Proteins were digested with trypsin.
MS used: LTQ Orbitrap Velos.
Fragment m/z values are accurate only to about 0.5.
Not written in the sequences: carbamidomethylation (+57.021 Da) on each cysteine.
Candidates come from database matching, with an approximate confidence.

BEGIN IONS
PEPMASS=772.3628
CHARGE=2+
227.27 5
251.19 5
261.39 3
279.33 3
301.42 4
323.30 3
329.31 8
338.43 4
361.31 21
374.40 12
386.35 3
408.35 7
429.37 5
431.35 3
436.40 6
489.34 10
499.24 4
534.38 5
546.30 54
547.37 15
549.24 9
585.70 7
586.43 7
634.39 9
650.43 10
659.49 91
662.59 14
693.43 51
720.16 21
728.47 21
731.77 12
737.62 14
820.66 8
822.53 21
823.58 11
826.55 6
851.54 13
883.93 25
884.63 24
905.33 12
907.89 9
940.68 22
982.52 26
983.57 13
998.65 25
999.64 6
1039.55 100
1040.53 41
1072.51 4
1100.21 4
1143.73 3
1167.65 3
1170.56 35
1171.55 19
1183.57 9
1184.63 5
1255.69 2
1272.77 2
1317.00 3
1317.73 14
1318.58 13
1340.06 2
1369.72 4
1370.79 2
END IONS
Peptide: LLFMGCEFGQWR
Probability: 99%
Formula: C71H102N18O17S2; Precursor error: -0.1 ppm; Matched intensity: 68%; Neutral mass: 1542.711 Da; Residues whose order the peaks leave open: none
Peaks accounted for: y2 361.31, y3 489.34, y4 546.30, y5 693.43, y6 822.53, y7 982.52, y8 1039.55, y9 1170.56, y10 1317.73, y10++ 659.49, b2 227.27, b3 374.40, b7 851.54, b8 998.65, b10 1183.57, b11 1369.72, y10-H2O++ 650.43, a5 534.38, y4 iso1 547.37, y6 iso1 823.58, y7 iso1 983.57, b8 iso1 999.64, y8 iso1 1040.53, y9 iso1 1171.55, b10 iso1 1184.63, y10 iso1 1318.58, b11 iso1 1370.79